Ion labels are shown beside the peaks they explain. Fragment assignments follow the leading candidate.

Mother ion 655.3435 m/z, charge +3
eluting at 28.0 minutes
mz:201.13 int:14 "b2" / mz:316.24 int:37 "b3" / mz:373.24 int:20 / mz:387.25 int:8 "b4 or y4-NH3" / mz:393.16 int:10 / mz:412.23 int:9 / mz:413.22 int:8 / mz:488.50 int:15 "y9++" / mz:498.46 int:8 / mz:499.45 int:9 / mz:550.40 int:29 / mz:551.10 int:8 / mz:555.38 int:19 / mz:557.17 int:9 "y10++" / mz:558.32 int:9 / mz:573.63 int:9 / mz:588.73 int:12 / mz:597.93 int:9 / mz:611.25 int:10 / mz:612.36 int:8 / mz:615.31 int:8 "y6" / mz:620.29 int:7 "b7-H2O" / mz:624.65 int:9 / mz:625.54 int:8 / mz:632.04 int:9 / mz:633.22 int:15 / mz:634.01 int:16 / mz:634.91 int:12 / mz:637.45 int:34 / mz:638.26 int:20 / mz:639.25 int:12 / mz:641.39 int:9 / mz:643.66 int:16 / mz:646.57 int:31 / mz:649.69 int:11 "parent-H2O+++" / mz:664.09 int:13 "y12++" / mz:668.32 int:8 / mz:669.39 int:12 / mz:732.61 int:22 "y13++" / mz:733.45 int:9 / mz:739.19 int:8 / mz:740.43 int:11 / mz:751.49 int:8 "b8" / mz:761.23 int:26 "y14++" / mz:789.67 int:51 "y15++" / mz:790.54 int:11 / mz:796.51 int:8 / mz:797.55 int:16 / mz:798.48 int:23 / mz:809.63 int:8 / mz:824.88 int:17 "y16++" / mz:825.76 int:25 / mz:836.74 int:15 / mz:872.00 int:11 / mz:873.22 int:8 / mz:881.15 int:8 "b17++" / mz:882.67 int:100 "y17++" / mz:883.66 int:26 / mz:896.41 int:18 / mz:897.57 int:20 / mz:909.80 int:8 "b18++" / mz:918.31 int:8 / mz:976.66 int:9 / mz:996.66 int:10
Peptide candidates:
#1 SLDAGGHLTHGFRPNISGK (confidence 0.99)
Chemical formula: C85H134N28O26
Cleavages seen: 12 of 18
From protein: Serine hydroxymethyltransferase (glyA, U1FBK2)
Position in protein: 171-189
Measured neutral mass: 1963.009 Da
Order taken from the database: S1-L2, G11-R13, P14-S17

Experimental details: The sample under study is from Cutibacterium granulosum DSM 20700. Digestion protease: trypsin. Spectra were recorded on Orbitrap Fusion Lumos using CID fragmentation. Fragment masses are of low resolution, good to about 0.5 m/z.